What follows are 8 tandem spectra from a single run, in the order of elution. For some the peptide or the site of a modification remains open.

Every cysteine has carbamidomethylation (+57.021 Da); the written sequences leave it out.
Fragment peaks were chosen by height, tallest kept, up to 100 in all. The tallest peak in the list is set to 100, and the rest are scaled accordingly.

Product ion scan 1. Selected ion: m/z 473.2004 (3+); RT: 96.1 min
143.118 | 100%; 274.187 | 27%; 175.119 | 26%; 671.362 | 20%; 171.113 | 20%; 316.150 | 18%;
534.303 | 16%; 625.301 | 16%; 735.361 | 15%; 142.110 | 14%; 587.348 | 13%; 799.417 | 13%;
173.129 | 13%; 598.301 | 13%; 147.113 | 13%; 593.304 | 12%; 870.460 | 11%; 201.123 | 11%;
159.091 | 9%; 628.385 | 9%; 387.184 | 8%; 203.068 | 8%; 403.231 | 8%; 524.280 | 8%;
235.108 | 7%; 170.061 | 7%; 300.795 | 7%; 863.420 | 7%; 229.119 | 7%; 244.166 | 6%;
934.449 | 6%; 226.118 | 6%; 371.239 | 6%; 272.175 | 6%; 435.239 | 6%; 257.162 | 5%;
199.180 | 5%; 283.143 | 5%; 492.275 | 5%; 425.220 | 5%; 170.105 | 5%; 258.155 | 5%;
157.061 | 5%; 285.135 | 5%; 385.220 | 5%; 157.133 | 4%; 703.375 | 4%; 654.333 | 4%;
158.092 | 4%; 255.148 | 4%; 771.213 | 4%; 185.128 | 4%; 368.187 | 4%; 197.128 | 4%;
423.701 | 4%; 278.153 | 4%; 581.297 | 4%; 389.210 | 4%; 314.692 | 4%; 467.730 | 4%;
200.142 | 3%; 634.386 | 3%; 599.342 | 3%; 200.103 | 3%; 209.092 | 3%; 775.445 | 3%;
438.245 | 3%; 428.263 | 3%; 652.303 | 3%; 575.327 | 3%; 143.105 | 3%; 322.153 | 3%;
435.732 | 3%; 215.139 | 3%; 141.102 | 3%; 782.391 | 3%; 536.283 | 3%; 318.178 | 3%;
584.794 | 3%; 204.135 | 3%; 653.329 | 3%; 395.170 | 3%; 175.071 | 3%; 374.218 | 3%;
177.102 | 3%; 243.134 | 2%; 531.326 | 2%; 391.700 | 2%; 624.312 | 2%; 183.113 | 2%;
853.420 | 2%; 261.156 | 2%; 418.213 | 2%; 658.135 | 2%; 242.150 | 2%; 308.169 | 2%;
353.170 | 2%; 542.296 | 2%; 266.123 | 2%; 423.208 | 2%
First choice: no reliable match

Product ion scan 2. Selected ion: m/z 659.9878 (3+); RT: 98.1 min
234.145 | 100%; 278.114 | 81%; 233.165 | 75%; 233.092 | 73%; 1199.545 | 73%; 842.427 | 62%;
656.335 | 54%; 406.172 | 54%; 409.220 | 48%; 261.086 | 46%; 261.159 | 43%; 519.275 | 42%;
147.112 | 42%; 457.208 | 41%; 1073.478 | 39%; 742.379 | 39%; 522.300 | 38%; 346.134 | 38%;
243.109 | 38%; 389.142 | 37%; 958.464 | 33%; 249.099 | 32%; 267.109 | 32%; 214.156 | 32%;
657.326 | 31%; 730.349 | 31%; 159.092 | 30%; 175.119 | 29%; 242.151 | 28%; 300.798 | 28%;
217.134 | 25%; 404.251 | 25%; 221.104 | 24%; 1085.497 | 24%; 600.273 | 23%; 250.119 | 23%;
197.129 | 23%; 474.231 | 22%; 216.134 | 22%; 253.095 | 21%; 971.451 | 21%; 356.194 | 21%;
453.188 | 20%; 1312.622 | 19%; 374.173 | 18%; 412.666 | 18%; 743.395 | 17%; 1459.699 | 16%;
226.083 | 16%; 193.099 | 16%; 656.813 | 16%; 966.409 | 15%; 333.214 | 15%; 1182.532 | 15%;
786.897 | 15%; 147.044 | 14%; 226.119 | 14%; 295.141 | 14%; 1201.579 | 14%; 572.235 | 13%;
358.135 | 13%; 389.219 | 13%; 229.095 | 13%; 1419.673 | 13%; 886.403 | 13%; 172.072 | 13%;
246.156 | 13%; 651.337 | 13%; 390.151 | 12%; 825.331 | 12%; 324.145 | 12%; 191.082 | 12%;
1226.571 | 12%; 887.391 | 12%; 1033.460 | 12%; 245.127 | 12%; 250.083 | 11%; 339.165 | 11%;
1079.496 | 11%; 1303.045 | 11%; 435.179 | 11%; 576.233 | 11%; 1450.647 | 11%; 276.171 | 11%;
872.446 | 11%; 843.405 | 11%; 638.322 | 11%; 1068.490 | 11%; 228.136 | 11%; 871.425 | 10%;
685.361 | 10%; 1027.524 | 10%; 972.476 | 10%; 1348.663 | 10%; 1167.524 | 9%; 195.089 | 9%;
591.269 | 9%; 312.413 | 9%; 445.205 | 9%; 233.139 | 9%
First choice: YNQLFINNEWHDAVSK [99%]
Molecular formula: C90H128N24O27
Explained intensity: 42%
Cleavages seen: 13 of 15
Identified fragments:
147.11 y1
159.09 immonium W
216.13 y2-H2O
234.15 y2
250.12 a2
261.09 b2-NH3
278.11 b2
333.21 y3
356.19 int. NQL
358.14 int. NNE
389.14 b3-NH3
389.22 int. QLF
404.25 y4
406.17 b3
435.18 int. EWH-H2O
453.19 int. EWH
519.28 y5
591.27 y10-H2O^2+
600.27 y10^2+
638.32 y6-H2O
656.34 y6
656.81 y11^2+
730.35 b11^2+
786.90 y13^2+
842.43 y7
971.45 y8
1068.49 y9-NH3
1085.50 y9
1182.53 y10-NH3
1199.55 y10
1312.62 y11
1459.70 b11

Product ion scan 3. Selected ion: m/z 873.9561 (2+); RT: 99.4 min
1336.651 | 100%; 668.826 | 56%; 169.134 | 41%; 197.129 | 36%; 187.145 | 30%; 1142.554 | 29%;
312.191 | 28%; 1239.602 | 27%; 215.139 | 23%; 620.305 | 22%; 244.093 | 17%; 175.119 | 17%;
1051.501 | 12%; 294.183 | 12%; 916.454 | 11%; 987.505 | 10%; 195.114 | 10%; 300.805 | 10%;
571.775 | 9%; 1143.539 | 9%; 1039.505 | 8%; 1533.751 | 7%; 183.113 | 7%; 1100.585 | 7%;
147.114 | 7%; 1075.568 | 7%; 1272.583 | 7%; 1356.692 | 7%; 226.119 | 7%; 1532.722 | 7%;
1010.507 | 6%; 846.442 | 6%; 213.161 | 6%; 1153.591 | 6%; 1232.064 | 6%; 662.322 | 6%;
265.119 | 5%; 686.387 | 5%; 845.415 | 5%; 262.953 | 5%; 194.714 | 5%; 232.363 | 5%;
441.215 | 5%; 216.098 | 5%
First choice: TLPVPPPEAHASMMLR [99%]
Molecular formula: C77H127N21O21S2
Explained intensity: 63%
Cleavages seen: 8 of 15
Identified fragments:
175.12 y1
187.15 a2
195.11 int. PP
197.13 b2-H2O
215.14 b2
294.18 b3-H2O
312.19 b3
571.78 y10^2+
620.31 y11^2+
668.83 y12^2+
845.42 y7
916.45 y8
1142.55 y10
1239.60 y11
1336.65 y12

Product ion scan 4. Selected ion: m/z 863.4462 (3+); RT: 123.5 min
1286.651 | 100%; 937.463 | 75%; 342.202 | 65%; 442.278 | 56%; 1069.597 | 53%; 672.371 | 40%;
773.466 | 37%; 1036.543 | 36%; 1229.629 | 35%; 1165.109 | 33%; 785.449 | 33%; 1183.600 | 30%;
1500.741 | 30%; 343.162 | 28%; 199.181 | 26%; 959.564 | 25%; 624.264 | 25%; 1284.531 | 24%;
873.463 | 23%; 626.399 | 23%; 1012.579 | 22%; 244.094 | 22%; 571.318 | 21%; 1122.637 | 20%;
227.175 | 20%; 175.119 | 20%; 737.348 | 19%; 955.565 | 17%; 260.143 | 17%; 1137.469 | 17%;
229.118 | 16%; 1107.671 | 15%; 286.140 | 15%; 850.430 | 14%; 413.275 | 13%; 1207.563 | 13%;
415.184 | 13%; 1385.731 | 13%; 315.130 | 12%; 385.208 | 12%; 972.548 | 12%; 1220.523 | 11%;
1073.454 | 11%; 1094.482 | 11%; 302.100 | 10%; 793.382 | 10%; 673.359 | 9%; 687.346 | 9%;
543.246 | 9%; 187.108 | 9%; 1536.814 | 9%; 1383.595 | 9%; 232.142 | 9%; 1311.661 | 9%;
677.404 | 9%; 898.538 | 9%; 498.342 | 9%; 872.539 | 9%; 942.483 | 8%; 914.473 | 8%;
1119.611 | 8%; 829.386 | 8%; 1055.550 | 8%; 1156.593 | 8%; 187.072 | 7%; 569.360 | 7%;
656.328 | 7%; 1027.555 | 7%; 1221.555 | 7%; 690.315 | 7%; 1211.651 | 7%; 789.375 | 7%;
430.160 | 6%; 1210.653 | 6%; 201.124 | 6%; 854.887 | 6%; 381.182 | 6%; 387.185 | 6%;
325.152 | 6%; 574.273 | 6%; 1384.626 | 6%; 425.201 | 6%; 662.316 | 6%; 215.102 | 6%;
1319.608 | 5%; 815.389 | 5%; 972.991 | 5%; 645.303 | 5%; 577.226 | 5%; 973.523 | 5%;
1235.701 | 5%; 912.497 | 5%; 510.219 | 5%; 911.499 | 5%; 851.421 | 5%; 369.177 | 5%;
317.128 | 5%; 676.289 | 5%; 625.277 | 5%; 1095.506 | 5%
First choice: MKPSTVVGDHGDEIYSVFGAPILR [90%]
Molecular formula: C116H182N30O35S
Explained intensity: 16%
Cleavages seen: 11 of 23
Identified fragments:
175.12 y1
260.14 b2
498.34 y4
626.40 y6
773.47 y7
815.39 b15^2+
872.54 y8
914.47 y17-H2O^2+
959.56 y9
972.99 y18^2+
1122.64 y10
1156.59 y22-NH3^2+
1165.11 y22^2+
1207.56 b12-NH3
1235.70 y11
1536.81 y14
Probably co-isolated: ILDVGCGGGLLTEPLGR/2 at m/z 863.97, with b2 227.18, y2 232.14, b3 342.20, y4 442.28, y5 571.32, y6 672.37, y7 785.45, b9 829.39, y8 898.54, y10 1012.58, b11 1055.55, y11 1069.60, y12 1229.63, y13 1286.65, y15 1500.74

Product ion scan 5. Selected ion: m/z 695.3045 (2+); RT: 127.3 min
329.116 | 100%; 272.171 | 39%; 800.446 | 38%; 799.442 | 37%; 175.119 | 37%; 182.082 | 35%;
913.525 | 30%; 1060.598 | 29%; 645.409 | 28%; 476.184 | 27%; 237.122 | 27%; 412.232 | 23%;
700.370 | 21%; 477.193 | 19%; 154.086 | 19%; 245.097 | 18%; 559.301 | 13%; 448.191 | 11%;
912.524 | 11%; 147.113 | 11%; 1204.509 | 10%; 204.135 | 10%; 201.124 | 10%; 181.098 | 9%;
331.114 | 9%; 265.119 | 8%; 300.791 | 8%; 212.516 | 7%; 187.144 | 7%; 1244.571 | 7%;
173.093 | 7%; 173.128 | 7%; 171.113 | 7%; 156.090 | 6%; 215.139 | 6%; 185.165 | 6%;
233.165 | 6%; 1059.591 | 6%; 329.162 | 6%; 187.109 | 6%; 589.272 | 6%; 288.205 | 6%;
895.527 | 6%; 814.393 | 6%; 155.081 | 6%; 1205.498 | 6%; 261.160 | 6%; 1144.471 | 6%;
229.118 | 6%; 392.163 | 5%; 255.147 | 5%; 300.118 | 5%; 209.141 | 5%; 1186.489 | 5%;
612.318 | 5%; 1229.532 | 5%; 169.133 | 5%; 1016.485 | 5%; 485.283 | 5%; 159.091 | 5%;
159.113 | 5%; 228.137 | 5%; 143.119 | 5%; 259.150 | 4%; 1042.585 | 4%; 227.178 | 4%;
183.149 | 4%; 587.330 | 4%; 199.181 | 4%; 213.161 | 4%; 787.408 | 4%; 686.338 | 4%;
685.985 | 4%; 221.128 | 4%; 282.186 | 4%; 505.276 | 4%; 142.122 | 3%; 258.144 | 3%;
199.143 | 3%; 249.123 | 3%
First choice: unknown

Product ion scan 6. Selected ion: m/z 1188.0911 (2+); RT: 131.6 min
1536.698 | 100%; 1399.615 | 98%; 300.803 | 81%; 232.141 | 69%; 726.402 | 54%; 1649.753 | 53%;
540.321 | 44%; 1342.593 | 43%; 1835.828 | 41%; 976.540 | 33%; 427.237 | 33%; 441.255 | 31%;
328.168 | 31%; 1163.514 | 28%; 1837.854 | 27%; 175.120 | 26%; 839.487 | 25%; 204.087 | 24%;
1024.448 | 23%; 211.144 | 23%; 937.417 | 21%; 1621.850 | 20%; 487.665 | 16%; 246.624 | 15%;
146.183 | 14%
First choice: LPVMVWIHGGGMTLGGASTYDGR [90%]
Molecular formula: C105H163N29O30S2
Explained intensity: 72%
Cleavages seen: 9 of 22
Identified fragments:
175.12 y1
211.14 b2
232.14 y2
328.17 int. PVM
427.24 int. PVMV
441.26 b4
540.32 b5
726.40 b6
839.49 b7
976.54 b8
1342.59 y14
1399.62 y15
1536.70 y16
1649.75 y17
1835.83 y18

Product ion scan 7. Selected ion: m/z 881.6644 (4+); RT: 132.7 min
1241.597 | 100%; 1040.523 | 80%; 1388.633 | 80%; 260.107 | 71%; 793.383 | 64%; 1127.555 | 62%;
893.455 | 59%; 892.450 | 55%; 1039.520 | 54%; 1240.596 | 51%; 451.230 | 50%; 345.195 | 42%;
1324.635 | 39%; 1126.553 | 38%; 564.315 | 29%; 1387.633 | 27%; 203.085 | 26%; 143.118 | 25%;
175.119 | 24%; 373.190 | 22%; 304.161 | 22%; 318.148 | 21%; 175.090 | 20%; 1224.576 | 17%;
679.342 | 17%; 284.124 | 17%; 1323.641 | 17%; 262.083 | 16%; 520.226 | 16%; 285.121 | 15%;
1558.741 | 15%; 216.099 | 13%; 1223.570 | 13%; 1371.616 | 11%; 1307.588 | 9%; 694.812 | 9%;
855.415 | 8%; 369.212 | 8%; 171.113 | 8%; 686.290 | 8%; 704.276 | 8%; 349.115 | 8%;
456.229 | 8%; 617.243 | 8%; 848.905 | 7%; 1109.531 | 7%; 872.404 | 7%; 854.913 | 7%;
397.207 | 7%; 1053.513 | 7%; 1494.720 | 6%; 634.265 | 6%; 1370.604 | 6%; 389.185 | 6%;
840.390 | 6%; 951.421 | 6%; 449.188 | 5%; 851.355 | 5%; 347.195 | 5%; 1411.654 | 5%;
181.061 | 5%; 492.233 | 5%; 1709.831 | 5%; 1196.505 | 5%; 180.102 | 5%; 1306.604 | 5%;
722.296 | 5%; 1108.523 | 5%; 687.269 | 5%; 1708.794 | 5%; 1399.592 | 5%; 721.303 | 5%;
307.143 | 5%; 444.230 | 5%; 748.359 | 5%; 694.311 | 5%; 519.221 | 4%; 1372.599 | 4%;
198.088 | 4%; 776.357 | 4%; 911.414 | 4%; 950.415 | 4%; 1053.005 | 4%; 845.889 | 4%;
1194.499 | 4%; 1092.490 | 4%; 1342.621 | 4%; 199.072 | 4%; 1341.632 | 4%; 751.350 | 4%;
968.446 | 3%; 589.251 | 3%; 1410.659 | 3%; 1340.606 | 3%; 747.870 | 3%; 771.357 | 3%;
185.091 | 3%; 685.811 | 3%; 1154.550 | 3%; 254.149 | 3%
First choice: no peptide assigned

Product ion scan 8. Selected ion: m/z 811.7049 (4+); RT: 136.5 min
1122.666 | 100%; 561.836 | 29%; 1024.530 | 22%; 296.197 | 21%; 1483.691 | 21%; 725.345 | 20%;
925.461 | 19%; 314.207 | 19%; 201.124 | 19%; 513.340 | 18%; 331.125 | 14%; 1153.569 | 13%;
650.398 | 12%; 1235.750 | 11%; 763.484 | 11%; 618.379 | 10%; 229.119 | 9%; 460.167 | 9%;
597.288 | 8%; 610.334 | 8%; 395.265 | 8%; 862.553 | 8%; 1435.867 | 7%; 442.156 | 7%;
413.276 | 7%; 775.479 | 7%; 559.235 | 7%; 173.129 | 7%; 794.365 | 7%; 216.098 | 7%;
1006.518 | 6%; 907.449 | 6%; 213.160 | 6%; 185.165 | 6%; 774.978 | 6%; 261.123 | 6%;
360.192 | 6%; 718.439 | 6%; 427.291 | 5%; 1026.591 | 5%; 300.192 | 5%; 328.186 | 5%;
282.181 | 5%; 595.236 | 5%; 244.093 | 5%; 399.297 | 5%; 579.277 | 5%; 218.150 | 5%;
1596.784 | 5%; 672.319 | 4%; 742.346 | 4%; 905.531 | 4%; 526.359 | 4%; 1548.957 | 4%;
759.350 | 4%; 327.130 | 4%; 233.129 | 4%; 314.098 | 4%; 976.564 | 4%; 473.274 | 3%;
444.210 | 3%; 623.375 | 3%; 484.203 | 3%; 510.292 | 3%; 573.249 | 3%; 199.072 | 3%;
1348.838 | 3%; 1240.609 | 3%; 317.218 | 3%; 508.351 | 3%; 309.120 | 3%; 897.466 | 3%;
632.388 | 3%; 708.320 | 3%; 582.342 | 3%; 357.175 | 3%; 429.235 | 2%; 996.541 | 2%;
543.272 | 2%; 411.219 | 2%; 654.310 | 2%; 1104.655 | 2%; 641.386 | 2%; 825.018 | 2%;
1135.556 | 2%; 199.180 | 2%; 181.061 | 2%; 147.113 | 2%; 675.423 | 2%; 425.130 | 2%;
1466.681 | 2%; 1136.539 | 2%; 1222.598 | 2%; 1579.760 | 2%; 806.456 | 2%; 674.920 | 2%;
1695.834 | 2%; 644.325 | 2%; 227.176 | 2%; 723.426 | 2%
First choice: [Gln->pyro-Glu]-QEDKLQSLVESQDLVISLLPYVLHPVVAK [99%]
Molecular formula: C149H243N35O45
Explained intensity: 82%
Cleavages seen: 21 of 28
Identified fragments:
147.11 y1
185.17 int. LV-CO
199.18 int. LL-CO
201.12 y2-NH3
213.16 int. LV
216.10 int. QS
218.15 y2
227.18 int. LL
229.12 int. VE
233.13 int. PY-CO
244.09 int. QD
261.12 int. PY
296.20 int. PVV
300.19 y3-NH3
314.21 int. ISL
317.22 y3
328.19 int. DLV
331.13 int. SQD
357.18 int. QDL
360.19 int. PYV
413.28 int. LVIS
427.29 int. ISLL
429.24 int. SLVE
444.21 int. VESQ
460.17 int. ESQD
473.27 int. LPYV
484.20 b4
513.34 y5
561.84 y10^2+
579.28 b5-H2O
597.29 b5
610.33 int. PYVLH
618.38 y11^2+
650.40 y6
674.92 y12^2+
675.42 y12^2+ isotope
708.32 b6-NH3
718.44 y13^2+
725.35 b6
742.35 b13^2+
763.48 y7
774.98 y14^2+
775.48 y14^2+ isotope
794.37 b7-H2O
862.55 y8
897.47 a8
907.45 b8-H2O
925.46 b8
996.54 a9
1006.52 b9-H2O
1024.53 b9
1122.67 y10
1135.56 b10-H2O
1136.54 b10-NH3
1153.57 b10
1222.60 b11-H2O
1235.75 y11
1240.61 b11
1348.84 y12
1435.87 y13
1483.69 b13
1548.96 y14
1579.76 b14-NH3
1596.78 b14
1695.83 b15

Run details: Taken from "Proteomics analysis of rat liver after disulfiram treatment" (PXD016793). The sample originates from Rattus norvegicus. Sample conditions: strain: Sprague-Dawley; material: liver; treatment: none (standard diet alone); dose: 0 mg/kg body weight; medium: standard diet; time: 12 weeks. Digestion enzyme: trypsin. Fragmentation was carried out by HCD, with Q Exactive as the instrument.